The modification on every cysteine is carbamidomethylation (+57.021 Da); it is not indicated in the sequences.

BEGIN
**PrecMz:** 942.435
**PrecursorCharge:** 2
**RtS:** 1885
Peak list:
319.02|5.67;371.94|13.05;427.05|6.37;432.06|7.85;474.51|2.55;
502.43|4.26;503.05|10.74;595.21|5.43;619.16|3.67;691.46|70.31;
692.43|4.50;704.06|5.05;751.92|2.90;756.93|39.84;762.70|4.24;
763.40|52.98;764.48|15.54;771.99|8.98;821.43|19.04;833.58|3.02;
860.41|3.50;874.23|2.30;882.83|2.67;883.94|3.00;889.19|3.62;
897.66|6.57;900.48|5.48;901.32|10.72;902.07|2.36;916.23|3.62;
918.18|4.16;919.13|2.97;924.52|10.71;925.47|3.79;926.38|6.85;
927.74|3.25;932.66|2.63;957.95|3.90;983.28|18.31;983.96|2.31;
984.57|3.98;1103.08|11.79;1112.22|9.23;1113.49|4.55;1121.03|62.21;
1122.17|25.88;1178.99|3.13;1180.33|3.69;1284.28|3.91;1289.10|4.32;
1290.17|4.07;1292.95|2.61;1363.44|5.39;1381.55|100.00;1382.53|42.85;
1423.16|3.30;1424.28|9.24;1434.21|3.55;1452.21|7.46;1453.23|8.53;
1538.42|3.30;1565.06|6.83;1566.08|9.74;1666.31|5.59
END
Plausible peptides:
#1 LEEMPGDEGYPAYLGSR (99%)
Explained intensity: 76%
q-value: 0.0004
Protein match: V-type ATP synthase alpha chain (atpA, A0A2T5IRF4)
Protein positions: 345-361
Species: Trichococcus patagoniensis
Order not shown by the fragments: L1-E2, G6-D7, P11-A12, G15-R17
Fragment annotation:
319.02  y3
371.94  b3
432.06  y4
503.05  b4
595.21  y5
691.46  y13²⁺
756.93  y14²⁺
763.40  y7
764.48  y7 isotope
771.99  b7
821.43  y15²⁺
901.32  b8
926.38  y8
983.28  y9
1103.08  b10-H2O
1112.22  y10
1121.03  b10
1122.17  b10 isotope
1284.28  y12
1363.44  y13-H2O
1381.55  y13
1382.53  y13 isotope
1424.28  a13

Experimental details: The sample was sourced from Trichococcus patagoniensis. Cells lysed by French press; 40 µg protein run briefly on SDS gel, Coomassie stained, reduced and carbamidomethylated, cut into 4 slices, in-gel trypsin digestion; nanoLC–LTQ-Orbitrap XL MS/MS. Experimental condition: strain: DSM 18806T; material: cells; treatment: growth at 0 °C; extract: French press lysate, in-gel tryptic digest; fraction: gel slice b. Proteins were cut into peptides with trypsin. Precursor fragmentation: CID. Fragments were measured at unit resolution, so match them within 0.5 m/z.